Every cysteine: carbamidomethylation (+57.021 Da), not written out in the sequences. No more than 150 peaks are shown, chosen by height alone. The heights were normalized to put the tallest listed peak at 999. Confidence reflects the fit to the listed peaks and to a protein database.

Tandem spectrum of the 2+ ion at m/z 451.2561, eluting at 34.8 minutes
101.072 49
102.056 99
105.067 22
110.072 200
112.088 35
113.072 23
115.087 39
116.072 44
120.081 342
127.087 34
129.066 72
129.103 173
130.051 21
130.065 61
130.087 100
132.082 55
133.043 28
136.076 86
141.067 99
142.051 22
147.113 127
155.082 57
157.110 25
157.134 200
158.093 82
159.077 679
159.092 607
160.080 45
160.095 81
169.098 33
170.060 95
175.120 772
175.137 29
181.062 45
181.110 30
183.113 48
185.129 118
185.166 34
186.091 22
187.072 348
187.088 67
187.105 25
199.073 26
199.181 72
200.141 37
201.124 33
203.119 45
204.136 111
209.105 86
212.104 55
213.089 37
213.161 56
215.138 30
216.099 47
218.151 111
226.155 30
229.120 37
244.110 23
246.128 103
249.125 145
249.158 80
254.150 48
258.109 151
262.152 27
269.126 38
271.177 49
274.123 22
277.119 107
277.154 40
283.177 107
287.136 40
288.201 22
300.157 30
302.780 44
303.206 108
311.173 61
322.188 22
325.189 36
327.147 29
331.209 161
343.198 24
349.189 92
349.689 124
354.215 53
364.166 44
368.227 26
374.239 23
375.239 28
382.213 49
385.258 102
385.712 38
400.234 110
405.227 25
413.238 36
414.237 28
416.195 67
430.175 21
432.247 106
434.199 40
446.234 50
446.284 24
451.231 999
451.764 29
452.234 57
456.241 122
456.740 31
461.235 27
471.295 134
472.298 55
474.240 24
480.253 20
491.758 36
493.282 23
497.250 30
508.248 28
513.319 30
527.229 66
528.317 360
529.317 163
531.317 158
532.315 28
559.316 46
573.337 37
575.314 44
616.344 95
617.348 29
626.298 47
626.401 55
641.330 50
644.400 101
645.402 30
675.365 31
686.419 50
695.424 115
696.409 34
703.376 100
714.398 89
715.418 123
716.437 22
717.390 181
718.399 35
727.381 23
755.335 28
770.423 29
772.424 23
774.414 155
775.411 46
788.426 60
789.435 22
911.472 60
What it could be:
- DAALVEVGK 0.99
Molecular formula: C39H68N10O14
Calculated monoisotopic mass: 900.4916 Da
Error: +6.6 ppm
Matched intensity: 19%
Backbone bonds with an ion: 7 of 8
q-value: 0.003
Precursor neutral mass: 900.498 Da
Stretches of unproven order: D1-A2
Interpreted peaks: immonium E at 102.056 | y1-H2O at 129.103 | y1-NH3 at 130.087 | y1 at 147.113 | a2 at 159.077 | a2 isotope at 160.080 | b2 at 187.072 | y2 at 204.136 | b3 at 258.109 | y3 at 303.206 | y4-H2O at 414.237 | y4 at 432.247 | y5 at 531.317 | y6 at 644.400 | y6 isotope at 645.402
Apparently also in the isolation window: AGELAHAQEALSR (3+), giving b2 at 129.066 | y1 at 175.120 | y2 at 262.152 | y3 at 375.239 | y5 at 575.314 | y6 at 703.376 | y7 at 774.414 | y8 at 911.472

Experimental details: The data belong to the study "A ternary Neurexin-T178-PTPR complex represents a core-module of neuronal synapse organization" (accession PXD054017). Species listed for the study: Mus musculus and Rattus norvegicus. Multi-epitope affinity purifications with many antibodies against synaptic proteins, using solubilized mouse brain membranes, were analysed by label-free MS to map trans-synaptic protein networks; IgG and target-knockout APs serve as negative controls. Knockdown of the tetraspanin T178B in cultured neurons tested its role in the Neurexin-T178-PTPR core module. Proteins were cut into peptides with trypsin. Peptides were fragmented with HCD.